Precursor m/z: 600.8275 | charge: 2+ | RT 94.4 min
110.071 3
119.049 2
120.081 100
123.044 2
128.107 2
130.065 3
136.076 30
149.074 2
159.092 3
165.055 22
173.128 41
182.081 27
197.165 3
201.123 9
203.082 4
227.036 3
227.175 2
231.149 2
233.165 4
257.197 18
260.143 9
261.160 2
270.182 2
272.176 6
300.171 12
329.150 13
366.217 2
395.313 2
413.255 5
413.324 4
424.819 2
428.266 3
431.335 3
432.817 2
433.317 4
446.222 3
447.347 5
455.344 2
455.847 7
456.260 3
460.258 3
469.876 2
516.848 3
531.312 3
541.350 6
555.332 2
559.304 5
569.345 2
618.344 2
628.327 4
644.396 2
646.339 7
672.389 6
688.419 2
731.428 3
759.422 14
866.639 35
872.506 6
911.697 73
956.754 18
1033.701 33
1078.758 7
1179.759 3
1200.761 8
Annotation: 120.081 [immonium F]; 136.076 [immonium Y]; 159.092 [immonium W]; 173.128 [a2]; 182.081 [y1]; 201.123 [b2]; 227.175 [internal LL]; 233.165 [internal LF-CO]; 260.143 [internal MK]; 261.160 [internal LF]; 272.176 [internal WL-CO]; 300.171 [internal WL]; 329.150 [y2]; 413.255 [internal WLL]; 428.266 [internal KWL]; 446.222 [internal MKW]; 460.258 [b4]; 541.350 [internal KWLL]; 559.304 [internal IMKW]; 618.344 [a5]; 628.327 [b5-H2O]; 646.339 [b5]; 731.428 [a6]; 759.422 [b6]; 872.506 [b7]
Assignment: SIMKWLLFY, 0.99
Monoisotopic mass: 1199.6413 Da
Precursor error: -0.7 ppm
Matched intensity: 52%
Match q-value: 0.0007
Source protein: Serine-protein kinase ATM (ATM, Q13315)
Observed mass: 1199.640 Da
Residues the ladder does not order: S1-I2, M3-K4

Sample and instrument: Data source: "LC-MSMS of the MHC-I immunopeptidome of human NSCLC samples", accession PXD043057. Organism: Homo sapiens. Recorded for this sample: material: lung tumor tissue; clinical group: non-small cell lung carcinoma; extract: MHC class I immunoprecipitation (W6/32), eluted peptides. Sample preparation did not include digestion with a protease. Measured on orbitrap.